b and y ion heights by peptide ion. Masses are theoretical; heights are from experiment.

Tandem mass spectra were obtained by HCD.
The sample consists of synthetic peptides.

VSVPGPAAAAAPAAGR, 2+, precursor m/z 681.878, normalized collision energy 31
175.119 21 y1
187.108 22 b2
462.257 201 y11^2
471.267 149 y5
490.767 55 y12^2
539.294 999 y13^2
542.305 98 y6
588.828 108 y14^2
613.342 205 y7
684.379 234 y8
755.416 179 y9
826.453 55 y10
923.506 98 y11
980.527 98 y12
1077.580 290 y13

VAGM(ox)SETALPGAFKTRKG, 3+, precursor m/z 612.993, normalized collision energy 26
171.113 282 b2
204.134 9 y2
228.134 130 b3
360.235 9 y3
368.727 17 y6^2
375.170 122 b4
432.756 11 y8^2
461.283 37 y4
462.202 12 b5
481.283 519 y9^2
537.825 117 y10^2
573.343 161 y11^2
589.378 28 y5
591.244 23 b6
623.867 429 y12^2
688.388 267 y13^2
731.904 999 y14^2
736.446 35 y6
763.329 46 b8
805.422 128 y15^2
833.933 880 y16^2
864.505 34 y8
869.451 386 y17^2
876.413 34 b9
961.558 394 y9
1145.679 15 y11

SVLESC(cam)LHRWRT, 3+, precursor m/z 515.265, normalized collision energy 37
120.066 22 y1
187.108 228 b2
276.167 13 y2
300.192 14 b3
378.207 12 y5^2
434.749 9 y6^2
462.246 51 y3
514.764 28 y7^2
558.280 373 y8^2
622.801 473 y9^2
679.343 999 y10^2
728.878 27 y11^2